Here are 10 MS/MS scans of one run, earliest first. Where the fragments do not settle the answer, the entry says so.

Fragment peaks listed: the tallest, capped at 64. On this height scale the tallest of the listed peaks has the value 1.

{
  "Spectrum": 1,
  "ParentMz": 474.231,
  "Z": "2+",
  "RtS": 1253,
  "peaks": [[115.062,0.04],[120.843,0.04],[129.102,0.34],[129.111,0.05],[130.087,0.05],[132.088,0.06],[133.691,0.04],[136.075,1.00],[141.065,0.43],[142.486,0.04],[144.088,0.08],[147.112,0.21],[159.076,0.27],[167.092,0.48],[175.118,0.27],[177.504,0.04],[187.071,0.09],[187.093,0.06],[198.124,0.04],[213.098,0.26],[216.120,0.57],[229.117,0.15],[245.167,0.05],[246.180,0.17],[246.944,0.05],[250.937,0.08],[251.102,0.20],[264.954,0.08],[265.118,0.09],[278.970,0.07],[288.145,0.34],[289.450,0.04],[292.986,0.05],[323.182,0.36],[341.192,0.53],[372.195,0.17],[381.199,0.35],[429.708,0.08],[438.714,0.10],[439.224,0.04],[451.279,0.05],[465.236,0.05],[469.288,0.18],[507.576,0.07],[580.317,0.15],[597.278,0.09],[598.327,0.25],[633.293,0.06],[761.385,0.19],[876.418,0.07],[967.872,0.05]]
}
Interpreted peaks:
  147.112 y1 +K
  341.192 y2 +H(+57.02)
  469.288 y3 +K
  598.327 y4 +E
  761.385 y5 +Y
  381.199 y5 2+
  876.418 y6 +D
  438.714 y6 2+
  187.071 b2 +AD
  129.102 y1-H2O
  130.087 y1-NH3
  323.182 y2-H2O
  451.279 y3-H2O
  580.317 y4-H2O
  372.195 y5-H2O 2+
  429.708 y6-H2O 2+
  159.076 a2
  136.075 immonium Y
Best hit: ADYEKH(+57.02)K
Confidence: 75%
Measured neutral mass: 946.447 Da

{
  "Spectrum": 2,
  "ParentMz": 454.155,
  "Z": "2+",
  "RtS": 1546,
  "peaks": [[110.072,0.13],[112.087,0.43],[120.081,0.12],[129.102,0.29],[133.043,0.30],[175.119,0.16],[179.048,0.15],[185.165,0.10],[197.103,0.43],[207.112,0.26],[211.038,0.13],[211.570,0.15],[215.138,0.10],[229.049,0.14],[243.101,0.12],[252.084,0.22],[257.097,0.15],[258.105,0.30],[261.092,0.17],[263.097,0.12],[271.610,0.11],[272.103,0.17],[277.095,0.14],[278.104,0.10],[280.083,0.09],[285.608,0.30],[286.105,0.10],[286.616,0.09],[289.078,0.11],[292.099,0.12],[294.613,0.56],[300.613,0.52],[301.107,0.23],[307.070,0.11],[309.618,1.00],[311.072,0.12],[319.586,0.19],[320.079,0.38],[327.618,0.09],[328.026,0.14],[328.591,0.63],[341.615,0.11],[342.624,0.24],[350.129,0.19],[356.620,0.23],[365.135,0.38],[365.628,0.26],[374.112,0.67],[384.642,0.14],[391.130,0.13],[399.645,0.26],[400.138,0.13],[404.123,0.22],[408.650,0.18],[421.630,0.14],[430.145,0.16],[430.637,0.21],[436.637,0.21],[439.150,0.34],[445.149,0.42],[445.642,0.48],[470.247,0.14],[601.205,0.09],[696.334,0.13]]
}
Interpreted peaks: none
Best hit: no peptide assigned
Measured neutral mass: 906.295 Da

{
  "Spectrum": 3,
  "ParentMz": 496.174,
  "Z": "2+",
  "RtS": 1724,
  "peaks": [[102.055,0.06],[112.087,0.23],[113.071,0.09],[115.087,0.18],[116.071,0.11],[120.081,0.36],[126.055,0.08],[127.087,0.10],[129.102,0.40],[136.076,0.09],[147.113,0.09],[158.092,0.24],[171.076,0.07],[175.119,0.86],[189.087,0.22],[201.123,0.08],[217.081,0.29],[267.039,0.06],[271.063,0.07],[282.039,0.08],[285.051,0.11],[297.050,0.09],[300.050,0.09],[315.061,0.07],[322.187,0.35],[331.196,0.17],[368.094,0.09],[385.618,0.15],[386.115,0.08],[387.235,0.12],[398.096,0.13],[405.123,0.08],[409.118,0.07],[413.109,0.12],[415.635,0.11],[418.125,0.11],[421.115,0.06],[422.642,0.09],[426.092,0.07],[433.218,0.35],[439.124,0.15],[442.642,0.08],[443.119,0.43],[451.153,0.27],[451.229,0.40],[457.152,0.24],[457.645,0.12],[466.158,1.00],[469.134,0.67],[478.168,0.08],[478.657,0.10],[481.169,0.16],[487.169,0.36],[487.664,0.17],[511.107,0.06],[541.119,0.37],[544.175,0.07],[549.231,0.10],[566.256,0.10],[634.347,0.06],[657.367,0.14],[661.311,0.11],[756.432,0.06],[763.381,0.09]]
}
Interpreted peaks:
  175.119 y1 +R
  322.187 y2 +F
  451.229 y3 +E
  566.256 y4 +D
  426.092 b4
  541.119 b5 +D
  158.092 y1-NH3
  433.218 y3-H2O
  549.231 y4-NH3
  415.635 y6-NH3 2+
  398.096 a4
  487.169 precursor-H2O 2+
  487.664 precursor-NH3 2+
  102.055 immonium E
  112.087 immonium R-NH3
  120.081 immonium F
Best hit: SGNEDEFR, carrying a calcium ion in place of two protons (+37.947 Da) at an undetermined site
Confidence: 90%
Measured neutral mass: 990.333 Da

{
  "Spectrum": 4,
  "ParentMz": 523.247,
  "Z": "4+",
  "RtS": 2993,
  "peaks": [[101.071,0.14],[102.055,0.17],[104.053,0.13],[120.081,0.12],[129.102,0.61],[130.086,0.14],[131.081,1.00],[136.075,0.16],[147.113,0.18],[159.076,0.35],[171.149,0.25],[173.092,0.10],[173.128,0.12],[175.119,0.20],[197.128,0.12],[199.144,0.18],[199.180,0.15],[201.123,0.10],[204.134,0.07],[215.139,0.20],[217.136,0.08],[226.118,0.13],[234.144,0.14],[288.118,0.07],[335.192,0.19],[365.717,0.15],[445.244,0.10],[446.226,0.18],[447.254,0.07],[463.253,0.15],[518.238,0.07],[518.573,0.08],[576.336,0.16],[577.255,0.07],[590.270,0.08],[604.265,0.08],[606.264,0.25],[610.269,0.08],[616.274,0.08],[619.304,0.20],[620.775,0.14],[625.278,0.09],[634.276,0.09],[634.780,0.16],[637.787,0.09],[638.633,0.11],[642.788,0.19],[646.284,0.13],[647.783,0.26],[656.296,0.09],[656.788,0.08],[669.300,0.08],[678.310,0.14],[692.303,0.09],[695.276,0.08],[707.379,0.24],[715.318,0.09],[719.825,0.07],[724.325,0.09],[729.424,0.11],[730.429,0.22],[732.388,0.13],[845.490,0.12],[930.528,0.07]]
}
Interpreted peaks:
  147.113 y1 +K
  234.144 y2 +S
  335.192 y3 +T
  463.253 y4 +Q
  576.336 y5 +I
  707.379 y6 +M
  724.325 y13 2+
  159.076 b2 +SA
  288.118 b3 +E
  606.264 b11 2+
  656.788 b12 2+ +T
  692.303 b13 2+ +A
  129.102 y1-H2O
  130.086 y1-NH3
  445.244 y4-H2O
  446.226 y4-NH3
  715.318 y13-H2O 2+
  647.783 b12-H2O 2+
  131.081 a2
  101.071 immonium Q
  102.055 immonium E
  104.053 immonium M
Best hit: SAELNKEVSTNTAMIQTSK with a calcium ion in place of two protons (+37.947 Da) (unlocalised)
Confidence: 90%
Measured neutral mass: 2088.959 Da

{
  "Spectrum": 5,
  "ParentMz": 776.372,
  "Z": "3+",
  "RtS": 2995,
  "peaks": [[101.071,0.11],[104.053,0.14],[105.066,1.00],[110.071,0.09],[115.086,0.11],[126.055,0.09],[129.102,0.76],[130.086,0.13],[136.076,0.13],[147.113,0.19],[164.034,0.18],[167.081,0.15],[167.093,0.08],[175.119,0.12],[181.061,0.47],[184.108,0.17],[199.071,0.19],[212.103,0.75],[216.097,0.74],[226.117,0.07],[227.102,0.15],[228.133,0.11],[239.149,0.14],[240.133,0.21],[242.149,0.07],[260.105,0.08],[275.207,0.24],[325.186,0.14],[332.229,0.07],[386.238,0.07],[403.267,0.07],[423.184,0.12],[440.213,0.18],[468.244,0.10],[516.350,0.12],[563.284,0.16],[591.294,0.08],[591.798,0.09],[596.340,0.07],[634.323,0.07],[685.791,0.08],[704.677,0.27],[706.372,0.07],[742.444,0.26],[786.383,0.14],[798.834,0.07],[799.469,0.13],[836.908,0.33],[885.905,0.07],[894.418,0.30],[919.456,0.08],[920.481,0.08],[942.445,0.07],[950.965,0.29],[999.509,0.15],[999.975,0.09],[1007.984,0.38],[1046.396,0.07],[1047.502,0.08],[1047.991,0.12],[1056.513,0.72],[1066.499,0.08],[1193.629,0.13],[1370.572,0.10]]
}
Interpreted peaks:
  147.113 y1 +K
  275.207 y2 +K
  403.267 y3 +Q
  516.350 y4 +L
  742.444 y6 +PE
  1193.629 y9 +H(+57.02)EQ
  706.372 y11 2+ +AF
  786.383 y12 2+ +C(+57.02)
  836.908 y13 2+ +T
  894.418 y14 2+ +D
  950.965 y15 2+ +L
  1007.984 y16 2+ +N
  1056.513 y17 2+ +P
  704.677 y17 3+
  216.097 b2 +SQ
  129.102 y1-H2O
  130.086 y1-NH3
  386.238 y3-NH3
  885.905 y14-NH3 2+
  942.445 y15-NH3 2+
  1047.502 y17-H2O 2+
  1047.991 y17-NH3 2+
  199.071 b2-NH3
  325.186 internal-PNL
  440.213 internal-PNLD
  468.244 internal-QPEL
  596.340 internal-PELQK
  101.071 immonium Q
  110.071 immonium H
Best hit: SQPNLDTC(+57.02)AFH(+57.02)EQPELQKK
Confidence: 55%
Other possibilities: SQPNLDTC(+57.02)AFHE(+57.02)QPELQKK 10%; SQPNLDTC(+57.02)AFHEQPE(+57.02)LQKK 5%
Same sequence; the site is what is uncertain.
Measured neutral mass: 2326.094 Da

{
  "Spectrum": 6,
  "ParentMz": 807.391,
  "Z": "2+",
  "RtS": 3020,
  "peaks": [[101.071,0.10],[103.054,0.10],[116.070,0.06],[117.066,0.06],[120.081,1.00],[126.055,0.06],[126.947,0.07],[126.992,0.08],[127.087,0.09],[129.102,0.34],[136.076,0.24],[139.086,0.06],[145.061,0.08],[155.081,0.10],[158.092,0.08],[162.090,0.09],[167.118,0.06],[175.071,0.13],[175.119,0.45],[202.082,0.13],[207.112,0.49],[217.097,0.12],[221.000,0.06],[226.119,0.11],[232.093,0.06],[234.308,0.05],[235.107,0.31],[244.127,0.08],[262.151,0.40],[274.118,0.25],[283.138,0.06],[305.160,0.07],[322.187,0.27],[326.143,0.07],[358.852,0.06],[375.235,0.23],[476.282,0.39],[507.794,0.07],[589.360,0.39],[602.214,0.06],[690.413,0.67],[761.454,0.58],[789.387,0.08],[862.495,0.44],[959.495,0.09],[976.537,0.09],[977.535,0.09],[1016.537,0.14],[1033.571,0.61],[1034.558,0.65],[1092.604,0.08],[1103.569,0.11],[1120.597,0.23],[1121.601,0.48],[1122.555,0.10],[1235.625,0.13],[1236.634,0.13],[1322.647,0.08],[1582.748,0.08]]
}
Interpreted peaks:
  175.119 y1 +R
  262.151 y2 +S
  375.235 y3 +I
  476.282 y4 +T
  589.360 y5 +L
  690.413 y6 +T
  761.454 y7 +A
  862.495 y8 +T
  976.537 y9 +N
  1033.571 y10 +G
  1120.597 y11 +S
  1235.625 y12 +N(+0.98)
  1322.647 y13 +S
  235.107 b2 +FS
  158.092 y1-NH3
  1016.537 y10-NH3
  1103.569 y11-NH3
  217.097 b2-H2O
  274.118 b3-H2O
  207.112 a2
  117.066 internal-SG-CO
  145.061 internal-SG
  232.093 internal-SGS
  120.081 immonium F
  977.535 y9 isotope
  1236.634 y12 isotope
Best hit: FSGSN(+0.98)SGNTATLTISR
Confidence: 99%
Chemical formula: C66H108N20O27
Matched intensity: 64%
Measured neutral mass: 1612.767 Da

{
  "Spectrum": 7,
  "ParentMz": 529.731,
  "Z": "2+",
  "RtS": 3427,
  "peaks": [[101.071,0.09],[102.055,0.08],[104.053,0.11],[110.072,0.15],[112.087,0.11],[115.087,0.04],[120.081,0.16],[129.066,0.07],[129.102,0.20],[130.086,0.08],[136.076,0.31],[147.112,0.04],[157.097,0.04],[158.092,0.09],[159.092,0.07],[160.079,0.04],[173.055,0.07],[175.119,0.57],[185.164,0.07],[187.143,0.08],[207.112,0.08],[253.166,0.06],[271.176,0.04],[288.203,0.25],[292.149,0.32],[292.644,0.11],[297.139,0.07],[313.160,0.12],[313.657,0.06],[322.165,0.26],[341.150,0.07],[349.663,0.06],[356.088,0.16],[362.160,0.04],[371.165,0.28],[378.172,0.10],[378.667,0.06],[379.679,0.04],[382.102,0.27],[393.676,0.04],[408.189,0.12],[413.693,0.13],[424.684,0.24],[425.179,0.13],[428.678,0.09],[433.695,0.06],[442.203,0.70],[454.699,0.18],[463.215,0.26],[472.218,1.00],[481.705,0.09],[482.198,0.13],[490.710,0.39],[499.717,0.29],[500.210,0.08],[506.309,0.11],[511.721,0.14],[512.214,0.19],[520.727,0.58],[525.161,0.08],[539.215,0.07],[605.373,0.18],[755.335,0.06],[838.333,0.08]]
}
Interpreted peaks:
  175.119 y1 +R
  288.203 y2 +I
  506.309 y4 +AF
  605.373 y5 +V
  379.679 y6 2+ +D(+37.95)
  408.189 y7 2+ +G
  472.218 y9 2+ +GA
  173.055 b2 +DG
  158.092 y1-NH3
  271.176 y2-NH3
  371.165 y6-NH3 2+
  463.215 y9-H2O 2+
  520.727 precursor-H2O 2+
  112.087 immonium R-NH3
  120.081 immonium F
Best hit: DGAGDVAFIR plus a calcium ion in place of two protons (+37.947 Da), site not determined
Confidence: 90%
Measured neutral mass: 1057.447 Da

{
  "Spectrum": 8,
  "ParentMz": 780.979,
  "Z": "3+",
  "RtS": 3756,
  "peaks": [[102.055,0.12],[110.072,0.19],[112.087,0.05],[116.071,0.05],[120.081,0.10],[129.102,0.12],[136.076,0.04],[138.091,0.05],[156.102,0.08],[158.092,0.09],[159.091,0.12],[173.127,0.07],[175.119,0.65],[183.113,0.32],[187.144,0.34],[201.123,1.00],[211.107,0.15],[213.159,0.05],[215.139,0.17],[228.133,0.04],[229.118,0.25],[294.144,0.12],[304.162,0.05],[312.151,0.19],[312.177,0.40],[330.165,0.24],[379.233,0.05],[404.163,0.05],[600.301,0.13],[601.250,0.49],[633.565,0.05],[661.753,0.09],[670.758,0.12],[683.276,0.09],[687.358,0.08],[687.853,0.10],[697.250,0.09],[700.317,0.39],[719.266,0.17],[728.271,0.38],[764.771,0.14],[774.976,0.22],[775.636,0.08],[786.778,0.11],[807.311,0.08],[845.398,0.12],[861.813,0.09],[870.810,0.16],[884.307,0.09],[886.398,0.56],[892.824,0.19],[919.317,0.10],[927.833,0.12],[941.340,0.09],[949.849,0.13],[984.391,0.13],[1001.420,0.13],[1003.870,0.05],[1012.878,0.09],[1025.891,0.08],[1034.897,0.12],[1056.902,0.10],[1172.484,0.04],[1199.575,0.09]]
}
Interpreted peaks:
  175.119 y1 +R
  312.177 y2 +H
  601.250 y4 +C(+57.02)E
  700.317 y5 +V
  886.398 y6 +W
  1001.420 y7 +D
  1172.484 y9 +GN
  892.824 y14 2+
  949.849 y15 2+ +N
  1056.902 y17 2+ +TI
  229.118 b2 +EV
  330.165 b3 +T
  807.311 b7
  158.092 y1-NH3
  984.391 y7-NH3
  884.307 y14-NH3 2+
  941.340 y15-NH3 2+
  211.107 b2-H2O
  312.151 b3-H2O
  102.055 a1
  201.123 a2
  774.976 precursor-H2O 3+
  187.144 internal-TI-CO
  215.139 internal-TI
  228.133 internal-IN
  110.072 immonium H
  112.087 immonium R-NH3
  159.091 immonium W
Best hit: EVTINPDTTC(+57.02)GNDWVC(+57.02)EHR and a calcium ion in place of two protons (+37.947 Da), position not fixed by the fragments
Confidence: 90%
Measured neutral mass: 2339.915 Da

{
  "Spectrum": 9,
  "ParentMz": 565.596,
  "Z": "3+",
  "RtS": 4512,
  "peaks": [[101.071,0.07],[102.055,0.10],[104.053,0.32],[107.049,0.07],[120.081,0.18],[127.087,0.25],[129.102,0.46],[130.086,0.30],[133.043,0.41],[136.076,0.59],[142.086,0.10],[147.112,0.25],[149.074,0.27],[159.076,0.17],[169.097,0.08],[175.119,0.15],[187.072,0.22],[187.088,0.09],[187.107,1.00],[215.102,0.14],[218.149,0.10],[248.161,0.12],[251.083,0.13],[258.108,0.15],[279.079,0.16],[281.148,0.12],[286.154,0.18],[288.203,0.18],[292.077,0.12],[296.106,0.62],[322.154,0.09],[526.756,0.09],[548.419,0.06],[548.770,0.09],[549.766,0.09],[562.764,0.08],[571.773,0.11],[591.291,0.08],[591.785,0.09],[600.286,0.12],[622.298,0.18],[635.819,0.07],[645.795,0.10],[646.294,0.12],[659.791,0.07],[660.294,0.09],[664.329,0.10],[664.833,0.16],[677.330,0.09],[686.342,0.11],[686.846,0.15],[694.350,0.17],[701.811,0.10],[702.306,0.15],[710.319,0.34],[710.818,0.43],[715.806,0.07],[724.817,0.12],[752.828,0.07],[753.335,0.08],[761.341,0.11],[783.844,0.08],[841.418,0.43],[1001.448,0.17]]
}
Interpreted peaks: none
Best hit: none found
Measured neutral mass: 1693.766 Da

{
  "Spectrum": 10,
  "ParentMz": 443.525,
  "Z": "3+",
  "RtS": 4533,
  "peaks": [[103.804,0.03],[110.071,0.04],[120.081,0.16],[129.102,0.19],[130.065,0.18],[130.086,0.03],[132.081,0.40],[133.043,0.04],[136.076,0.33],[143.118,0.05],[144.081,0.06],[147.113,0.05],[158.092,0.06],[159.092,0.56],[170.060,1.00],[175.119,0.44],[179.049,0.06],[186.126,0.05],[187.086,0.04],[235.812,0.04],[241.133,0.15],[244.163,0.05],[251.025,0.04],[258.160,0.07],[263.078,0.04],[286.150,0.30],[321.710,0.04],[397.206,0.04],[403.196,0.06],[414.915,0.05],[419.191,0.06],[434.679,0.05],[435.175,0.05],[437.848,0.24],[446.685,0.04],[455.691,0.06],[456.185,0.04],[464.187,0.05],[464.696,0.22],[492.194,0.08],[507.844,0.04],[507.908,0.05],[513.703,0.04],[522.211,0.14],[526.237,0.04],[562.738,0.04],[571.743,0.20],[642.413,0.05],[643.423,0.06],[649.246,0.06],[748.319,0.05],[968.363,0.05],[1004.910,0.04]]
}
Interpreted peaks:
  175.119 y1 +R
  464.187 y3 +C(+57.02)E
  464.696 y7 2+
  522.211 y8 2+ +D
  571.743 y9 2+ +V
  286.150 b2 +WV
  158.092 y1-NH3
  455.691 y7-H2O 2+
  456.185 y7-NH3 2+
  513.703 y8-NH3 2+
  562.738 y9-H2O 2+
  258.160 a2
  437.848 precursor-NH3 3+
  133.043 immonium C(cam)
  159.092 immonium W
Best hit: WVDIALEC(+57.02)ER plus a calcium ion in place of two protons (+37.947 Da), site not determined
Confidence: 90%
Measured neutral mass: 1327.553 Da

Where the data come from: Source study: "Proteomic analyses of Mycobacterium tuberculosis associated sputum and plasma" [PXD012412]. The study covers Mycobacterium tuberculosis and Homo sapiens. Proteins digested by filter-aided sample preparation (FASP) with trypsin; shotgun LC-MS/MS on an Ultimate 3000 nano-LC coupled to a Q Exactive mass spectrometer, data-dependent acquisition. Recorded for this sample: extract: FASP tryptic digest. Enzymatic digestion was performed using trypsin. The spectra come from Q Exactive, and fragmentation was by HCD.